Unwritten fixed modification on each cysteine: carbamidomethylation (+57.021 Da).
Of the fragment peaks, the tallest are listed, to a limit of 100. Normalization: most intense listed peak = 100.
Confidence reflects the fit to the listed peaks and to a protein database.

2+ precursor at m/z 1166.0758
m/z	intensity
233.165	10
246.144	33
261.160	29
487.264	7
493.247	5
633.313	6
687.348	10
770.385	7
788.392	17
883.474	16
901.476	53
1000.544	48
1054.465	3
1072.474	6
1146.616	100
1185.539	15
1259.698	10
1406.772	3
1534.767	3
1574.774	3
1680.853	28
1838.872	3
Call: FLMTSAGGCFLPFGGKEATIVQ
Assignment confidence: 90%
Molecular formula: C106H163N25O30S2; Explained intensity: 59%; Cleavages seen: 7 of 21; Protein: Uncharacterized protein (PP_2294, Q88KJ6); Species: Pseudomonas putida; Residues whose order the peaks leave open: F1-L2, M3-T4, S5-A6, G7-C9, P12-I20, V21-Q22
Annotation:
  233.165 a2
  246.144 y2
  261.160 b2
  487.264 internal-PFGGK
  493.247 b4
  633.313 b6-18
  1146.616 y11
  1185.539 b11
  1259.698 y12
  1406.772 y13
  1680.853 y16

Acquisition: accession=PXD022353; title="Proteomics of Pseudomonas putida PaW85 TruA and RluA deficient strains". Species sampled: Pseudomonas putida KT2440. Sample details: strain: PaW85 (KT2440 isogenic); material: whole cells; genotype: rluA deletion; medium: M9 glucose + casamino acids; time: mid-log phase. The digest was prepared with trypsin. The data come from LTQ Orbitrap XL.